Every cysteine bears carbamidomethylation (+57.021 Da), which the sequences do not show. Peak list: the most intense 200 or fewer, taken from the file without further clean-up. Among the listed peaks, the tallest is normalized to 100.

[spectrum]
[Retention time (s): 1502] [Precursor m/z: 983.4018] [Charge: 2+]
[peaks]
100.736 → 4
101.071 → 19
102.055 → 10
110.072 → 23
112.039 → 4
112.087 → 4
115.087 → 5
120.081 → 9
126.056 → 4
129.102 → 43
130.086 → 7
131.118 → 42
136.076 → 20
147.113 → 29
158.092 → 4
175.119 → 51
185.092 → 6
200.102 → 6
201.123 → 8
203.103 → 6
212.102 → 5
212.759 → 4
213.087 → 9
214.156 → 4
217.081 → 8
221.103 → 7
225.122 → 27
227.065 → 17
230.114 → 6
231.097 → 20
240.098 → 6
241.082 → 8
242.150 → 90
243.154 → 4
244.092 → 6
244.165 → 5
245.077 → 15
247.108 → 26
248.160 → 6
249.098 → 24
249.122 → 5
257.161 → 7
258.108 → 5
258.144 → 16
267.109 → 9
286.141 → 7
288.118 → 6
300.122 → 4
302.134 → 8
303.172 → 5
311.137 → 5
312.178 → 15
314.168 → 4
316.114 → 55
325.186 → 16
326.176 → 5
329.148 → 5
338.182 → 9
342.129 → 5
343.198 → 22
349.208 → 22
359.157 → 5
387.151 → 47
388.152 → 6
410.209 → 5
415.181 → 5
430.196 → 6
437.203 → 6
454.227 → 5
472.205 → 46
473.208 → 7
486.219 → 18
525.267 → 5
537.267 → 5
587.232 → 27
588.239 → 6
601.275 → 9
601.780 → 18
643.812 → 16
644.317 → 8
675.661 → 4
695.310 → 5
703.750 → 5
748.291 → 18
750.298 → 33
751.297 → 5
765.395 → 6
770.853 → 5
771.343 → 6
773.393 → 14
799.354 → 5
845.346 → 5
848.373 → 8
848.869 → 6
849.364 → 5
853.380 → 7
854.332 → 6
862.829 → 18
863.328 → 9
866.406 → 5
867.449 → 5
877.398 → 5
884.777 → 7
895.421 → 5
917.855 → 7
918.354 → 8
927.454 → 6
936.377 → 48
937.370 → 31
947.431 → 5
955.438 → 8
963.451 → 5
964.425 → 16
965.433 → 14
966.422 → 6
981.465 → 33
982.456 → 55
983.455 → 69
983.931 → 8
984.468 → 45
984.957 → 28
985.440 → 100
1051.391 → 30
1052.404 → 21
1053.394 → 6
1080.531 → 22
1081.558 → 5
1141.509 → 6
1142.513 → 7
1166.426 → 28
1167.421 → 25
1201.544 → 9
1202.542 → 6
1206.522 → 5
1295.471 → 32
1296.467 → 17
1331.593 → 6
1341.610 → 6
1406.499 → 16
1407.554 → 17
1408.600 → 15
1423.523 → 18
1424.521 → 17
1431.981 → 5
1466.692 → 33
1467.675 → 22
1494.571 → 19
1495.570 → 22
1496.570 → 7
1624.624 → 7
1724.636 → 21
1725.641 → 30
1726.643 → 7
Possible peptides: {"LQTEAQEDDWYDCHR": 0.99}
Chemical formula: C82H116N24O31S | Species: Homo sapiens
Annotation: y(1) = 175.12, y(2) = 312.18, y(3) = 472.21, y(4) = 587.23, y(5) = 750.30, y(6) = 936.38, y(7) = 1051.39, y(8) = 1166.43, y(9) = 1295.47, y(10) = 1423.52, y(11) = 1494.57, y(13) = 1724.64, y(13) 2+ = 862.83, b(2) = 242.15, b(3) = 343.20, y(1)-NH3 = 158.09, y(6)-H2O = 918.35, y(10)-NH3 = 1406.50, y(10)-NH3 2+ = 703.75, y(13)-NH3 2+ = 854.33, y(14)-H2O 2+ = 917.86, b(2)-NH3 = 225.12, b(3)-H2O = 325.19, b(3)-NH3 = 326.18, b(4)-H2O = 454.23, b(5)-H2O = 525.27, a(2) = 214.16, internal TEA = 302.13, internal QTE = 359.16, imm. Q = 101.07, imm. E = 102.06, imm. H = 110.07, imm. R-NH3 = 112.09, imm. Y = 136.08, b(2) 13C = 243.15, y(3) 13C = 473.21, y(4) 13C = 588.24, y(5) 13C = 751.30, y(13) 2+ 13C = 863.33, y(8) 13C = 1167.42, y(9) 13C = 1296.47, y(10) 13C = 1424.52, y(11) 13C = 1495.57, y(11) 13C2 = 1496.57, y(13) 13C = 1725.64, y(13) 13C2 = 1726.64

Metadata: Species sampled: Homo sapiens. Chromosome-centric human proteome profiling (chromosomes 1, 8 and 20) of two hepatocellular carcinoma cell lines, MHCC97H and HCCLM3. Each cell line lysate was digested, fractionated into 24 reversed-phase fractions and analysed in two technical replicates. Experimental condition: run type: fraction series; strain: MHCC97H; material: cells; health: hepatocellular carcinoma; method: Q Exactive, data-dependent LC-MS/MS. The fragmentation method was HCD.